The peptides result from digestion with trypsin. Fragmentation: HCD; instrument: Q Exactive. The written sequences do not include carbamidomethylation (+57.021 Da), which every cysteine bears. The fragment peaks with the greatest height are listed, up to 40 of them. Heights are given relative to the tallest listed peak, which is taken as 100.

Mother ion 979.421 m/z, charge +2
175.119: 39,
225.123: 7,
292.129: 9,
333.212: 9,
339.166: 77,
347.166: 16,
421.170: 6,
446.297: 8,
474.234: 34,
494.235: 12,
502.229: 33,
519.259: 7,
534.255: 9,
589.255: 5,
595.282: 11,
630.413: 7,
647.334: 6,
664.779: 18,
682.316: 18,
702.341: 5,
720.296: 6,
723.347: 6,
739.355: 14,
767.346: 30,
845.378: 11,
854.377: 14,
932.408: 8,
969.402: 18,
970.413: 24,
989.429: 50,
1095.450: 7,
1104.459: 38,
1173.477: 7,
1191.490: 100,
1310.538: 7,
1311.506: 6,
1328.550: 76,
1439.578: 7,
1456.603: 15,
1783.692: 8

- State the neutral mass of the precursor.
  (m/z − 1.00728) × 2 = 1956.827 Da.

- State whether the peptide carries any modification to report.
  Yes. Modification(s): cyclisation to pyroglutamate on the N-terminus.

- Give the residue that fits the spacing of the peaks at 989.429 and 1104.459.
  The separation is 115.030, consistent with aspartate (D) at residue mass 115.027.

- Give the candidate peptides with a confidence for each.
  [Gln->pyro-Glu]-QLNYQHSDGSYSTFGDR
Chance of being right: 0.99

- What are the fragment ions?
  y1 at 175.119, b2 at 225.123, internal YQ at 292.129, b3 at 339.166, y3 at 347.166, internal TFGD at 421.170, a4 at 474.234, y4 at 494.235, b4 at 502.229, internal LNYQ at 519.259, y5 at 595.282, y12(2+) at 664.779, y6 at 682.316, y13-NH3(2+) at 720.296, a6 at 739.355, b6 at 767.346, y7 at 845.378, b7 at 854.377, y8 at 932.408, b8 at 969.402, prec-H2O(2+) at 970.413, y9 at 989.429, b10-H2O at 1095.450, y10 at 1104.459, y11-H2O at 1173.477, y11 at 1191.490, y12-H2O at 1310.538, y12 at 1328.550, y13-NH3 at 1439.578, y13 at 1456.603

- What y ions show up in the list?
  y1, y3, y4, y5, y6, y7, y8, y9, y10, y11, y12 and y13.

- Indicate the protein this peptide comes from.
  Alpha-1-macroglobulin (A1m, Q63041), residues 1029 to 1045 (not unique: other genes encoding it, 1).

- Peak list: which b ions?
  b2, b3, b4, b6, b7 and b8.